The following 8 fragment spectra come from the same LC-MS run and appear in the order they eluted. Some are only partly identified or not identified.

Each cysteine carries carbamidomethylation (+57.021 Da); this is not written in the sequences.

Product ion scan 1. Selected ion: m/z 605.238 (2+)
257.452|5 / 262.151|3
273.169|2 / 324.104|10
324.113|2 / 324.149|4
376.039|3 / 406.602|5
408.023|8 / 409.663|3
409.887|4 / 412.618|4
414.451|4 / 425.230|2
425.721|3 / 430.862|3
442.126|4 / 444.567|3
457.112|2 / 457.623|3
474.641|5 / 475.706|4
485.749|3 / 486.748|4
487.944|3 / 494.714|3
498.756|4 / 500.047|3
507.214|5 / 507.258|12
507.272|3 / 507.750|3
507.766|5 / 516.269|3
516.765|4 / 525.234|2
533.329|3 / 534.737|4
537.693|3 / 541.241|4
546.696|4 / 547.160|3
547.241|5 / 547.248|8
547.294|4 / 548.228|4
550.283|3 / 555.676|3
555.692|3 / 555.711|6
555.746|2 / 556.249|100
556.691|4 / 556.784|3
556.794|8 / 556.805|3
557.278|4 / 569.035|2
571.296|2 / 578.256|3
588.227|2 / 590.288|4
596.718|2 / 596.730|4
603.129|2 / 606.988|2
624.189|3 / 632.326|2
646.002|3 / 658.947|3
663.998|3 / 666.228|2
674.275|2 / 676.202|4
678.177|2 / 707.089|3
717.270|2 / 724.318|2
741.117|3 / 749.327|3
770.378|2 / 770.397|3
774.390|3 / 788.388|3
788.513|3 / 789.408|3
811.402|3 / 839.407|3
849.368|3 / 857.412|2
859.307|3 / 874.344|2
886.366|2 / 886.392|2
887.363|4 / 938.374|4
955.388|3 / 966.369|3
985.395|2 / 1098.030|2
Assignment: none found
Neutral mass: 1208.461 Da

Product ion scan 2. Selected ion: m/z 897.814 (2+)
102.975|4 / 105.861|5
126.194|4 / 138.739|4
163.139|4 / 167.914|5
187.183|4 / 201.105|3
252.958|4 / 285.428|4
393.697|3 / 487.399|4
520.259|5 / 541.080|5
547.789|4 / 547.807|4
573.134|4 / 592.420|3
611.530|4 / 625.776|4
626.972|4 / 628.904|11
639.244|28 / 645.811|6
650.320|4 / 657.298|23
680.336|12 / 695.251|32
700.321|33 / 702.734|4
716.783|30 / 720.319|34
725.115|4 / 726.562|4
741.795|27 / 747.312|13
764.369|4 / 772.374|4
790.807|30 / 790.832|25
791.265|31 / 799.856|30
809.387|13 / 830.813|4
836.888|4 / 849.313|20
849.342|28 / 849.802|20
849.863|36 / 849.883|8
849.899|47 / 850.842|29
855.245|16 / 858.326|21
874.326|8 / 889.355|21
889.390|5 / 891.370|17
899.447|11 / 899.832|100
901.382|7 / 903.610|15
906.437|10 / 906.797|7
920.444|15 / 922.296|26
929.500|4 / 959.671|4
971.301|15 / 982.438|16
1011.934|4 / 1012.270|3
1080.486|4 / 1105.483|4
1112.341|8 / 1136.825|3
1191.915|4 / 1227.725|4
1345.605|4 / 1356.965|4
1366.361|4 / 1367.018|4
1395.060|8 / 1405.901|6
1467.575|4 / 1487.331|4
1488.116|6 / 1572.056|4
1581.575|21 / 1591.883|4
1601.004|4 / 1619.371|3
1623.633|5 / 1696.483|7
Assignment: not identified
Neutral mass: 1793.613 Da

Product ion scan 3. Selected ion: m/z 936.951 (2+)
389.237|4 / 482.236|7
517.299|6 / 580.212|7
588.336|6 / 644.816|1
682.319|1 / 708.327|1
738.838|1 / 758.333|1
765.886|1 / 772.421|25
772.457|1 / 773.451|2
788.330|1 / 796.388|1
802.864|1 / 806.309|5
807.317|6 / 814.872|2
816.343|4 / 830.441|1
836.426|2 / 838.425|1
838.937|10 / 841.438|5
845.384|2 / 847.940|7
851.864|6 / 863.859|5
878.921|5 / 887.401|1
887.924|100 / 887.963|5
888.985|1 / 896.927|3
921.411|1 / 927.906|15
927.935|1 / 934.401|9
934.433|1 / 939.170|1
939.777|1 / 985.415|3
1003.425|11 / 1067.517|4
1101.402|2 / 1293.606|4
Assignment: unidentified
Neutral mass: 1871.887 Da

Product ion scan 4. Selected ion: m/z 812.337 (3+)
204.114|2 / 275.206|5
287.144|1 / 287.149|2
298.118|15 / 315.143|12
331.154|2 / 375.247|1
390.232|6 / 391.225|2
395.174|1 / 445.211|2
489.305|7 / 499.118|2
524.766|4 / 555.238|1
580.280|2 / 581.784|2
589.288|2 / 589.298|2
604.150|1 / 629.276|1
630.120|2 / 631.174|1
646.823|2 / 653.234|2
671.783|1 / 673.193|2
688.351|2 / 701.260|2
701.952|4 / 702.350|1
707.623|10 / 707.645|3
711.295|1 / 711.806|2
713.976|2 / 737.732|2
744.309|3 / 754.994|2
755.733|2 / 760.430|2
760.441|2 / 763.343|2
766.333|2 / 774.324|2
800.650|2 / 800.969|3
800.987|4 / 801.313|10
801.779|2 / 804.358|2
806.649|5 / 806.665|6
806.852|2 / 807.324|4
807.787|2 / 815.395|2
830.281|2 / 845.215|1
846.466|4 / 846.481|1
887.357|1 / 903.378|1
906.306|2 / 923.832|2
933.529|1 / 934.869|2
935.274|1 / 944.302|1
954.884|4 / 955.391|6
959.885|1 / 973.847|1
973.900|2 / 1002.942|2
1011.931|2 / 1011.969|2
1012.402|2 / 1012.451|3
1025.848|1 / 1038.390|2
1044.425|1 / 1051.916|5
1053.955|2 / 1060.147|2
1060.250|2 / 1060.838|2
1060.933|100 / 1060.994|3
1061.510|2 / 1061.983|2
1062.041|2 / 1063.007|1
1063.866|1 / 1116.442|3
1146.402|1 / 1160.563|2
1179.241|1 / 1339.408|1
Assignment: no reliable match
Neutral mass: 2433.989 Da

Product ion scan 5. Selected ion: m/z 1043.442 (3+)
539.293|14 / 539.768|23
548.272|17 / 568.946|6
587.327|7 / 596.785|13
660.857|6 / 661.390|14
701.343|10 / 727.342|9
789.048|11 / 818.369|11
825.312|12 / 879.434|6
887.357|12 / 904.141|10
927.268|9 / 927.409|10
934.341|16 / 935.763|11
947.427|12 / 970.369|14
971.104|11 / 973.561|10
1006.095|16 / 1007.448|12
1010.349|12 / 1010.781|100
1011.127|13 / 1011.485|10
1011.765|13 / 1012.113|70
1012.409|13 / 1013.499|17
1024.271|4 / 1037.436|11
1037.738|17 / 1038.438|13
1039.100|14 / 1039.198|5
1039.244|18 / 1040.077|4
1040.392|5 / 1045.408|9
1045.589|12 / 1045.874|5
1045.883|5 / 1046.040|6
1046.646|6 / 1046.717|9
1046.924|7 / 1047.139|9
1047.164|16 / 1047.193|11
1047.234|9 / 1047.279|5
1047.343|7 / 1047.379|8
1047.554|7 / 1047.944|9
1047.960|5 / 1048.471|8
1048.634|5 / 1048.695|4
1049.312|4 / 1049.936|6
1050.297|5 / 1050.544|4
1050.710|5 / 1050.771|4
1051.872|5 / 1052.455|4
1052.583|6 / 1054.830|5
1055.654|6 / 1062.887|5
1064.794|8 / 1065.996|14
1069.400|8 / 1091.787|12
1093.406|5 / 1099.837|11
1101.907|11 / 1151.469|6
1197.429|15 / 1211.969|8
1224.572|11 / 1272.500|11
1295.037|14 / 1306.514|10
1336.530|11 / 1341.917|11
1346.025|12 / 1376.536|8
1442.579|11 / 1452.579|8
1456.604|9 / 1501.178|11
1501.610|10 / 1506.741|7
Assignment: unknown
Neutral mass: 3127.304 Da

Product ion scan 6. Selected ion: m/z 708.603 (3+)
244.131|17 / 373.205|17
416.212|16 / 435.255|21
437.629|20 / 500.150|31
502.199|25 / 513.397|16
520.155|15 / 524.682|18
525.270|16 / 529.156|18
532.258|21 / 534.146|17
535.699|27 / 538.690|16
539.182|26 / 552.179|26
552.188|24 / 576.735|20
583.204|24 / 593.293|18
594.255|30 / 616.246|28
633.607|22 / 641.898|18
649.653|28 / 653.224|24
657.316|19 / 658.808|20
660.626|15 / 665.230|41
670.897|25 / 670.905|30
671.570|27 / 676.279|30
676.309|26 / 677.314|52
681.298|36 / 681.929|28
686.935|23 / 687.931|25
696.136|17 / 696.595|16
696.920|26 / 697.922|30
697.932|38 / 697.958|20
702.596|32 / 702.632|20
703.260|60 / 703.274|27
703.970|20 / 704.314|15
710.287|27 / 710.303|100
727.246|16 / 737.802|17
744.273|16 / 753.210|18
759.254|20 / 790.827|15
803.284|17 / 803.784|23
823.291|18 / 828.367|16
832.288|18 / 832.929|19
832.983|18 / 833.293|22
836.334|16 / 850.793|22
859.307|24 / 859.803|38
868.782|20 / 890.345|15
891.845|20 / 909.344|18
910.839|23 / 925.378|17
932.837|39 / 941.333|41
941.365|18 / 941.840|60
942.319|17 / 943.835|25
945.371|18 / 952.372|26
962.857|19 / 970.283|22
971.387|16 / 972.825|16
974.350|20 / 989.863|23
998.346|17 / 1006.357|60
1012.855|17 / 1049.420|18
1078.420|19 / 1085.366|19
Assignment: no reliable match
Neutral mass: 2122.787 Da

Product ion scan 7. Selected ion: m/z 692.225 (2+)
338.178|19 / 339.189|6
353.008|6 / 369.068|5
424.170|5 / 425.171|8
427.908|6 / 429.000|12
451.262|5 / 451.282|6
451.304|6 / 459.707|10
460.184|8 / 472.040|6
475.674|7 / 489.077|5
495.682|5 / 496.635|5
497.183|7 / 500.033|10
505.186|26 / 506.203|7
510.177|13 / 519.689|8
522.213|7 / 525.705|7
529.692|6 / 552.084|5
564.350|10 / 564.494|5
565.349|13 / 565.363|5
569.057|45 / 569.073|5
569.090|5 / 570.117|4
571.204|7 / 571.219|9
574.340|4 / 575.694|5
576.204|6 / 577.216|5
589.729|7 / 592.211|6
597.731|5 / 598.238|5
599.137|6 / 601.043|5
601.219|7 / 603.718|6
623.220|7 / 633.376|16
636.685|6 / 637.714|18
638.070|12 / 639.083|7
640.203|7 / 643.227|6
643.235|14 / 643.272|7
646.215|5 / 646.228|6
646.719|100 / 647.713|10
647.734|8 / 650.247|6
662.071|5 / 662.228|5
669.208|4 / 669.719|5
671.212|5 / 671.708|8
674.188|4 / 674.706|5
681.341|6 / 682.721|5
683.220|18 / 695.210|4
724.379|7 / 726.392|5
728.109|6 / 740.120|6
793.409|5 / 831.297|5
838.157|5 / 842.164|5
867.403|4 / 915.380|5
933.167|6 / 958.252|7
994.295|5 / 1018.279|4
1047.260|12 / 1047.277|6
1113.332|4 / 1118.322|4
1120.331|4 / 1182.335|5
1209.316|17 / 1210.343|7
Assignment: unidentified
Neutral mass: 1382.435 Da

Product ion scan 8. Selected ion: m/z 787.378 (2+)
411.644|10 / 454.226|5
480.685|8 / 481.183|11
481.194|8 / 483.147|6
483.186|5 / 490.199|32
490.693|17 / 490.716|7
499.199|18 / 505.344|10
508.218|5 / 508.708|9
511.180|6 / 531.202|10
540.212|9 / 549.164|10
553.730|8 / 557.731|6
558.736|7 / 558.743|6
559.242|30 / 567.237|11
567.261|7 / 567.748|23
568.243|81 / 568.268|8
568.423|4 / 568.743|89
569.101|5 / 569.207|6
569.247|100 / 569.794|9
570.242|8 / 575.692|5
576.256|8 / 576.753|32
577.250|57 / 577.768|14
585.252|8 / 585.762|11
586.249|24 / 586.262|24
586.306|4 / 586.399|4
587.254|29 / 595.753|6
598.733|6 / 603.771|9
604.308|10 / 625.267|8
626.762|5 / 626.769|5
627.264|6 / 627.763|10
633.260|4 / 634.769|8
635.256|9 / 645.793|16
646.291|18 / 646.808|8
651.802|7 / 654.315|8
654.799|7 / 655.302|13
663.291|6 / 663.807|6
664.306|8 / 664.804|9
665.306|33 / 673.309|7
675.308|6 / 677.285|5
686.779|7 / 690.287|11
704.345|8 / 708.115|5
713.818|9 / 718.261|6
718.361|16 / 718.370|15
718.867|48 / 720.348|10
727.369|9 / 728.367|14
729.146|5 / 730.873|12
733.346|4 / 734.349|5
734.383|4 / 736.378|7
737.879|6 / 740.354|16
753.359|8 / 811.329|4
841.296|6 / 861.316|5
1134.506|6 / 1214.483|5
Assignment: no reliable match
Neutral mass: 1572.741 Da

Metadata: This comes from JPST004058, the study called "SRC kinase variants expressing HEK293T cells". Sample: Homo sapiens. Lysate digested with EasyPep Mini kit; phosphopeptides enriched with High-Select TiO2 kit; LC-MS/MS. Conditions of this sample: strain: HEK293T; material: cell lysate; extract: TiO2 phosphopeptide enrichment. Protease for the digest: trypsin.